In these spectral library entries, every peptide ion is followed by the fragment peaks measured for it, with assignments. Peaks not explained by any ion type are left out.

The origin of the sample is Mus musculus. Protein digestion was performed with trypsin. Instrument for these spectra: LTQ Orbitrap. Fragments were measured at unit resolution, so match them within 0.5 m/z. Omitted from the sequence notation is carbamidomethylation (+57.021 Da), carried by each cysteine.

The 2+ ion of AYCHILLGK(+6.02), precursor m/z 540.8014
207.17 161 a2
323.26 165 y3
395.21 90 b3
423.86 999 y7^2+
436.26 260 y4
505.38 317 y8^2+
549.39 70 y5
645.29 293 b5
646.33 57 b5 isotope
686.38 529 y6
758.34 307 b6
759.30 70 b6 isotope
829.46 58 y7-NH3
846.37 847 y7
847.46 195 y7 isotope
871.46 459 b7
872.45 114 b7 isotope
928.48 86 b8
Match confidence: very strong, 99%